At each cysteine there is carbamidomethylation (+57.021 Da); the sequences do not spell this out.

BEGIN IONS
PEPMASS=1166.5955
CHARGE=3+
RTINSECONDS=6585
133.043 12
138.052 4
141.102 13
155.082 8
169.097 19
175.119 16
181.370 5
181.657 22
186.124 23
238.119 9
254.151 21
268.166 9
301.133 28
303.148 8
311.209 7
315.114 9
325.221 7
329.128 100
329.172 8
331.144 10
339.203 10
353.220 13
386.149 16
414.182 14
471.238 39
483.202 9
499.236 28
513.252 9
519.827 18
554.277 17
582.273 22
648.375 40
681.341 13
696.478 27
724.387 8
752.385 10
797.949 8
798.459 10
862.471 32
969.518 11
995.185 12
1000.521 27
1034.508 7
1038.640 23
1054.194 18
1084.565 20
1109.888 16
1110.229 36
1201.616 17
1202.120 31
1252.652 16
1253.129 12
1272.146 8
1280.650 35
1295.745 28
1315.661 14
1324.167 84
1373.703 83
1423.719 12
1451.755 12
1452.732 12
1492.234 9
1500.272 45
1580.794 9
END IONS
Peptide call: GLPACPGVVSGTAYTEVDEALDAADRGEPVILVR - fairly high, 90%
Modified residues: only the fixed ones; Elemental formula: C151H245N41O52S; Calculated monoisotopic mass: 3496.7508 Da; Error: +4.0 ppm; Intensity explained: 75%; Bond coverage: 17 of 33; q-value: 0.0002; From protein: Probable pyruvate, phosphate dikinase PpdK (ppdK, O06579); Location: 362-395; Species: Mycobacterium tuberculosis; Observed mass: 3496.765 Da; Stretches of unproven order: G1-L2, G7-V8, G11-T12, A13-Y14, T15-E16, V17-D18, A20-D22, A23-D25, R26-E28, P29-V33
Ions assigned:
175.12  y1
696.48  y6
1038.64  y9
519.83  y9++
1295.75  y12
648.38  y12++
797.95  y15++
862.47  y16++
969.52  y18++
1084.57  y20++
1201.62  y22++
1280.65  y24++
1324.17  y25++
1373.70  y26++
1451.76  y28++
1500.27  y29++
1109.89  y32+++
268.17  b3
339.20  b4
499.24  b5
1272.15  y24-NH3++
1315.66  y25-NH3++
311.21  a4
471.24  a5
141.10  internal PA-CO
155.08  internal PG
169.10  internal PA
254.15  internal PGV
315.11  internal CPG
329.13  internal PAC
353.22  internal PGVV
386.15  internal ACPG
414.18  internal CPGV
483.20  internal PACPG
582.27  internal PACPGV
133.04  imm(C(cam))
1110.23  y32+++ isotope
1202.12  y22++ isotope

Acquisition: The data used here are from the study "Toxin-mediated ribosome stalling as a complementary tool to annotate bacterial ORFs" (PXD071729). Sample from Mycobacterium tuberculosis H37Rv. The peptides result from digestion with trypsin. Acquisition instrument: Orbitrap Eclipse.